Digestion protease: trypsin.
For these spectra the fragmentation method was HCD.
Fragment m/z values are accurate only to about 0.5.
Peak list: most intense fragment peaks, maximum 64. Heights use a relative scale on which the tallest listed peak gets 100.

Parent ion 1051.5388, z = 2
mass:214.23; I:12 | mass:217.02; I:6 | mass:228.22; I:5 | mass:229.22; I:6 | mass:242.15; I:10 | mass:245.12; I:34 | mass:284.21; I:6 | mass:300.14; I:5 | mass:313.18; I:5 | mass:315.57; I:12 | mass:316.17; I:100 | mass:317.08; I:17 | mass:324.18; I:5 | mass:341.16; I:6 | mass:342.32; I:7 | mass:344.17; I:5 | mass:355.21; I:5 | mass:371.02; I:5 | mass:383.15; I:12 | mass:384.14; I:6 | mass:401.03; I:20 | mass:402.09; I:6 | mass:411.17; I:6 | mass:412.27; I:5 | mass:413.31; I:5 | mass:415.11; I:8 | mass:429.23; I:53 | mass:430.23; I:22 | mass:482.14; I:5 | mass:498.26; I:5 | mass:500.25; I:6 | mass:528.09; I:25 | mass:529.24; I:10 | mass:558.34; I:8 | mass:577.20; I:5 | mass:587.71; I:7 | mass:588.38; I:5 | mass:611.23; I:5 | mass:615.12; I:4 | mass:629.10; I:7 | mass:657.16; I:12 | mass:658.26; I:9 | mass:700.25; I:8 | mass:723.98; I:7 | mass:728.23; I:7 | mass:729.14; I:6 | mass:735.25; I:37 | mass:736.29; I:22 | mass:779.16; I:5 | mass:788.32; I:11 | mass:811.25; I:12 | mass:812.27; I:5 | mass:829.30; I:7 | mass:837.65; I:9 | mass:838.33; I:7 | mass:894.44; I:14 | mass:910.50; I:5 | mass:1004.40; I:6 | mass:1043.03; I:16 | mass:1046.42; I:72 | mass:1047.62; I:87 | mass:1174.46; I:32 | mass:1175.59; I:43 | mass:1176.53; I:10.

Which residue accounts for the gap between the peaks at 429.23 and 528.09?
The residue mass of valine (V) is 99.07, which matches the gap of 98.86.

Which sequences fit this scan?
DEAIVEATVKPVDASSLSDR - 0.99

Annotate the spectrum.
y5 577.20
y7 735.25
y10 1046.42
y11 1174.46
y11²⁺ 587.71
y15²⁺ 788.32
y16²⁺ 837.65
y17²⁺ 894.44
b2 245.12
b3 316.17
b4 429.23
b5 528.09
b6 657.16
b7 728.23
b8 829.30
b4-H2O 411.17
b8-H2O 811.25
b9-H2O 910.50
a2 217.02
a4 401.03
a5 500.25
a7 700.25
b4+i 430.23
b5+i 529.24
y7+i 736.29
b8-H2O+i 812.27